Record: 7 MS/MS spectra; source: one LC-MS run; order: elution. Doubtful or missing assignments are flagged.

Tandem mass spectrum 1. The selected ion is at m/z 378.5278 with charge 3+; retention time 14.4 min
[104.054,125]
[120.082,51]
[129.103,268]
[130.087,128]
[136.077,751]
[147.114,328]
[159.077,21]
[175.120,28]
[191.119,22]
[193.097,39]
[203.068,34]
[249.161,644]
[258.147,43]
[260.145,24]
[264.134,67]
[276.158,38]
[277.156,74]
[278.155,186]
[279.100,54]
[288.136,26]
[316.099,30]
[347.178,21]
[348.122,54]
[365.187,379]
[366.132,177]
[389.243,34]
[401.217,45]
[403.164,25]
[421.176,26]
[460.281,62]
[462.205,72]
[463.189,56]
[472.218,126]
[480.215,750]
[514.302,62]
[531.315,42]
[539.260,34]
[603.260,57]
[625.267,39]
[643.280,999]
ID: AREDMAALEK
Posterior probability: 99%
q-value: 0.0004
Order not fixed by the main ion series: A1-D4
Ion assignments:
  147.114 y1
  129.103 y1-H2O
  130.087 y1-NH3
  472.218 b4
  104.054 immonium M
  460.281 y4
  603.260 b5
  258.147 y2-H2O
  531.315 y5
  276.158 y2
  389.243 y3

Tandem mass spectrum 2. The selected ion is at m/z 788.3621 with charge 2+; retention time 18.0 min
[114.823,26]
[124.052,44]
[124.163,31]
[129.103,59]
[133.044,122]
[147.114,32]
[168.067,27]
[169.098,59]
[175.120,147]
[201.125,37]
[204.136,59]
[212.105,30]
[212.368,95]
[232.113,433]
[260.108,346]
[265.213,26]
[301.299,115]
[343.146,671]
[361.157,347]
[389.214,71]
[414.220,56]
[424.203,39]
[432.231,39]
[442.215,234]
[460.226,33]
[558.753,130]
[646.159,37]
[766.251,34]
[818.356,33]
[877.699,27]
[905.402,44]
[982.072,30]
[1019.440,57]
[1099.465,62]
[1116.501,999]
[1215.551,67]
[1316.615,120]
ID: C(+57.02)VTVPNSGQEDVDR
Posterior probability: 99%
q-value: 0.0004
Order not fixed by the main ion series: C1-V2, S7-D11, V12-D13
Ion assignments:
  1116.501 y10
  343.146 b3-H2O
  232.113 a2
  361.157 b3
  260.108 b2
  442.215 b4-H2O
  175.120 y1
  558.753 y10²⁺
  133.044 a1
  1316.615 y12
  389.214 y3
  1215.551 y11
  1099.465 y10-NH3
  1019.440 y9
  905.402 y8
  432.231 a4
  201.125 int(VT)
  460.226 b4
  212.105 int(PN)

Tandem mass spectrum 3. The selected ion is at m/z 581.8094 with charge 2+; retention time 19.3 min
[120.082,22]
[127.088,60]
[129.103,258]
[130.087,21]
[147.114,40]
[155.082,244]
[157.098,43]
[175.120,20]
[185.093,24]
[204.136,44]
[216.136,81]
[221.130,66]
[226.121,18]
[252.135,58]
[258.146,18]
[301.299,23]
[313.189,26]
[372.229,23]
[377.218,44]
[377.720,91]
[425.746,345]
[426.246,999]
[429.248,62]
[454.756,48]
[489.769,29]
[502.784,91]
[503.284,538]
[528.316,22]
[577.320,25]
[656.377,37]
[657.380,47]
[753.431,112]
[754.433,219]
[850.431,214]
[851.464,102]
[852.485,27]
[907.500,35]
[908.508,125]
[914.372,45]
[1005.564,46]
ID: PSKPFTGC(+57.02)IR
Posterior probability: 40%
Ion assignments:
  850.431 y7
  157.098 a2
  489.769 y8²⁺
  313.189 b3
  185.093 b2
  120.082 immonium F
  175.120 y1

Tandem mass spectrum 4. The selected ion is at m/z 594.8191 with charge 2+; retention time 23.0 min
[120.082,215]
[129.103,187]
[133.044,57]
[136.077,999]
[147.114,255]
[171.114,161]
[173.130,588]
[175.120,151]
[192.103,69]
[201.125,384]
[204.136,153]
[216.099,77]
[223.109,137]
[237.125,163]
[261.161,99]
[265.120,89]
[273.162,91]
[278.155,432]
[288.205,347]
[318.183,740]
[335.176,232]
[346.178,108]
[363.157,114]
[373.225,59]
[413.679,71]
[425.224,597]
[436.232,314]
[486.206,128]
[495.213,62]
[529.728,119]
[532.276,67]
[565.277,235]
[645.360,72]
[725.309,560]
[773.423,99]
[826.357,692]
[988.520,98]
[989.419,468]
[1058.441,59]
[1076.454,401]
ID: SLSQQIEN(+0.98)IR
Posterior probability: 98%
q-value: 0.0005
Order not fixed by the main ion series: S1-L2, S3-Q4, E7-N8
Ion assignments:
  173.130 a2
  201.125 b2
  288.205 y2
  175.120 y1
  773.423 y6
  988.520 y8
  645.360 y5
  532.276 y4

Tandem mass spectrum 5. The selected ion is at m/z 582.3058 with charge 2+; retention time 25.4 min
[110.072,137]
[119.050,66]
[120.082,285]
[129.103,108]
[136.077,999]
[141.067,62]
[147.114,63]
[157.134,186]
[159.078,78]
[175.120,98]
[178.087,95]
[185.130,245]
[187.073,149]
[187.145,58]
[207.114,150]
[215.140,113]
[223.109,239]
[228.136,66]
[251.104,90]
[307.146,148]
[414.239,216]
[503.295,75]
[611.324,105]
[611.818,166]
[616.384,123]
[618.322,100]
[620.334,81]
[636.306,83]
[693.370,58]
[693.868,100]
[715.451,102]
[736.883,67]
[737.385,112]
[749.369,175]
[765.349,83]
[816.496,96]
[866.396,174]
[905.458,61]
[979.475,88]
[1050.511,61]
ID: LALTETDIC(+57.02)K
Posterior probability: 99%
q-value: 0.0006
Order not fixed by the main ion series: T6-I8
Ion assignments:
  185.130 b2
  157.134 a2
  866.396 y7
  307.146 y2
  129.103 y1-H2O
  979.475 y8
  765.349 y6
  636.306 y5
  147.114 y1
  1050.511 y9

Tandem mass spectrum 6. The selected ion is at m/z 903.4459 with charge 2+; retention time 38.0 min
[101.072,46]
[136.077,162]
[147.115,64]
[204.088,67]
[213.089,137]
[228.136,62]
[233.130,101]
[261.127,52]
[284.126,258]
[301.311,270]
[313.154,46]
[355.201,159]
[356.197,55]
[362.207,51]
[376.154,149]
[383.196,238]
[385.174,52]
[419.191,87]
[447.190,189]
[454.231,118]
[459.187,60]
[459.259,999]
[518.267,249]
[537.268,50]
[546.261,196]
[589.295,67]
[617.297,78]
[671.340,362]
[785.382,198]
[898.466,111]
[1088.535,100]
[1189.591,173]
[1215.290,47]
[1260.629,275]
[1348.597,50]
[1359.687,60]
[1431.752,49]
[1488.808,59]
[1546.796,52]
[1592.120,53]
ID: YPDAVATW(+3.99)LNPDPSQK
Posterior probability: 90%
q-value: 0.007
Order not fixed by the main ion series: Y1-P2, P11-D12, S14-Q15
Ion assignments:
  459.259 y4
  671.340 y6
  1260.629 y11
  284.126 int(PDA)
  518.267 a5
  383.196 int(PDAV)
  785.382 y7
  546.261 b5
  447.190 b4
  1189.591 y10
  136.077 immonium Y
  376.154 b3
  213.089 int(PD)
  454.231 int(PDAVA)
  898.466 y8
  233.130 a2
  1088.535 y9
  617.297 b6
  147.115 y1
  228.136 int(LN)
  1359.687 y12
  261.127 b2
  362.207 y3
  101.072 immonium Q
  313.154 int(PSQ)

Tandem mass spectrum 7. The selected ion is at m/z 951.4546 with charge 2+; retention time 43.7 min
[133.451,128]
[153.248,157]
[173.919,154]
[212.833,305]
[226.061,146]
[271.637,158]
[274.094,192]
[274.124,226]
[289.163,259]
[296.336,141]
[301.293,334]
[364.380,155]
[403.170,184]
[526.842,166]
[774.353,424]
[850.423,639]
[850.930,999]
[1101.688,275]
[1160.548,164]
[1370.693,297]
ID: LC(+57.02)EEPIC(+57.02)ILPC(+57.02)LN(+0.98)GGR
Posterior probability: 85%
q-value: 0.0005
Order not fixed by the main ion series: L1-C2, P5-I6, C7-L9, P10-N13, G14-R16
Ion assignments:
  774.353 y7
  1370.693 y12
  289.163 y3
  274.124 b2
  403.170 b3
  1160.548 y10

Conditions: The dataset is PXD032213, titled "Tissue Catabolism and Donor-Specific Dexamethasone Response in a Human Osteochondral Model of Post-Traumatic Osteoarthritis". Sample source (organism): Homo sapiens. Sample conditions: material: explant culture medium; clinical group: normal (Collins grade 0-1); treatment: mechanical injury + TNF-alpha/IL-6/sIL-6R; dose: 60% strain impact; 25 ng/mL TNF-alpha + 50 ng/mL IL-6 + 250 ng/mL sIL-6R; time: pooled medium days 3-21; medium: low-glucose phenol red-free DMEM. The protein sample was treated with trypsin for digestion. Fragmentation was carried out by HCD, with Q Exactive HF-X as the instrument.